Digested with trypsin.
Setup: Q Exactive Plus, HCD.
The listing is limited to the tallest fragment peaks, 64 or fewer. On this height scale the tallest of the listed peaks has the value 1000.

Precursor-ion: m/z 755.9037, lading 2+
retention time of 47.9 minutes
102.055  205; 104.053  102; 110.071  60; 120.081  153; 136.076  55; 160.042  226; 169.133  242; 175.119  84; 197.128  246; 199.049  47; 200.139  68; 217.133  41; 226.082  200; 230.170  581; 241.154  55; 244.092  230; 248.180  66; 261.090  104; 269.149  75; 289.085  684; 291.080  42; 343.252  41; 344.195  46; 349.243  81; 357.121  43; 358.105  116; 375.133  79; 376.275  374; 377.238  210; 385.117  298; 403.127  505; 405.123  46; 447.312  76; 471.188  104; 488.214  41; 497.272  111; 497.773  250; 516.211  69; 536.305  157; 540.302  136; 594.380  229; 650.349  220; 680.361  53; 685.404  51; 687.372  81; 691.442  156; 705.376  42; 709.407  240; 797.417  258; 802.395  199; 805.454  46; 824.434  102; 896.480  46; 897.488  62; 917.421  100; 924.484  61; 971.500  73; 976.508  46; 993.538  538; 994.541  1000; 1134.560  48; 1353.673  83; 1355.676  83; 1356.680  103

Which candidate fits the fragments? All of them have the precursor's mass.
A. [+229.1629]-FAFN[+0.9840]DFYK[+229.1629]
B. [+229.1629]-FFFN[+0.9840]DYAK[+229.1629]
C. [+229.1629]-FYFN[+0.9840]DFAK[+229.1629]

C = [+229.1629]-FYFN[+0.9840]DFAK[+229.1629]. Match counts for b and y ions: 3 for A, 4 for B and 12 for C.

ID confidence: very strong
Peak annotations: 120.081 imm(F) | 136.076 imm(Y) | 230.170 cleaved tag | 349.243 a1 | 376.275 y1 | 377.238 b1 | 447.312 y2 | 540.302 b2 | 594.380 y3 | 687.372 b3 | 709.407 y4 | 802.395 b4 | 824.434 y5 | 917.421 b5 | 971.500 y6 | 1134.560 y7